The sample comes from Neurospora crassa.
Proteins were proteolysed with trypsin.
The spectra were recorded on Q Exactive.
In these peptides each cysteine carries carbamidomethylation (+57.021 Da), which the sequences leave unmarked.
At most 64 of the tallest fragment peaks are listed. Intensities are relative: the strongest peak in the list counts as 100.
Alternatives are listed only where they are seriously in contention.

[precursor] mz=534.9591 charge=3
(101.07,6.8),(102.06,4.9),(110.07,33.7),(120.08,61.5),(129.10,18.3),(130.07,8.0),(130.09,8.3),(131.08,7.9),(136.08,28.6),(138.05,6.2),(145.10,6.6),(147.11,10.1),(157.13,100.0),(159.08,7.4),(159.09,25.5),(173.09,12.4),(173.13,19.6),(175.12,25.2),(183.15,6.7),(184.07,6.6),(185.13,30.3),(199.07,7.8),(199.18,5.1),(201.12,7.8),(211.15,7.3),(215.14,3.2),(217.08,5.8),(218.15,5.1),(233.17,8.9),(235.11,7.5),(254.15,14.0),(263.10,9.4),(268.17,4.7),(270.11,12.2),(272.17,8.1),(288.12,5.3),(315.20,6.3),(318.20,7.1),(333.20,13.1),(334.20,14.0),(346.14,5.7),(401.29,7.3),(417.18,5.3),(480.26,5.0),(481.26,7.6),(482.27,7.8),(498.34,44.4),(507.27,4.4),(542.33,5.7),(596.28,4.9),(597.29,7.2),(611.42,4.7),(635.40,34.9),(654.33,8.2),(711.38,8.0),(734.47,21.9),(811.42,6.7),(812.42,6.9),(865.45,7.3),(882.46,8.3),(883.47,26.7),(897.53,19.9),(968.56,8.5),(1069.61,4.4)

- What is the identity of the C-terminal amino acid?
  The residue is arginine (R).

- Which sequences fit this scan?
  ASLFDTAYVHPLLR (confident)

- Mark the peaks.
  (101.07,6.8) ?,(102.06,4.9) ?,(110.07,33.7) H immonium,(120.08,61.5) F immonium,(129.10,18.3) ?,(130.07,8.0) ?,(130.09,8.3) ?,(131.08,7.9) a2+,(136.08,28.6) Y immonium,(138.05,6.2) ?,(145.10,6.6) ?,(147.11,10.1) ?,(157.13,100.0) ?,(159.08,7.4) b2+,(159.09,25.5) ?,(173.09,12.4) ?,(173.13,19.6) ?,(175.12,25.2) y1+,(183.15,6.7) ?,(184.07,6.6) ?,(185.13,30.3) ?,(199.07,7.8) ?,(199.18,5.1) ?,(201.12,7.8) ?,(211.15,7.3) ?,(215.14,3.2) ?,(217.08,5.8) ?,(218.15,5.1) ?,(233.17,8.9) ?,(235.11,7.5) ?,(254.15,14.0) b3-H2O+,(263.10,9.4) ?,(268.17,4.7) ?,(270.11,12.2) int(DTA-H2O),(272.17,8.1) ?,(288.12,5.3) int(DTA),(315.20,6.3) ?,(318.20,7.1) y5++,(333.20,13.1) ?,(334.20,14.0) ?,(346.14,5.7) ?,(401.29,7.3) y3+,(417.18,5.3) ?,(480.26,5.0) ?,(481.26,7.6) ?,(482.27,7.8) y12+++,(498.34,44.4) y4+,(507.27,4.4) ?,(542.33,5.7) ?,(596.28,4.9) ?,(597.29,7.2) ?,(611.42,4.7) ?,(635.40,34.9) y5+,(654.33,8.2) ?,(711.38,8.0) ?,(734.47,21.9) y6+,(811.42,6.7) ?,(812.42,6.9) ?,(865.45,7.3) ?,(882.46,8.3) ?,(883.47,26.7) ?,(897.53,19.9) y7+,(968.56,8.5) ?,(1069.61,4.4) y9+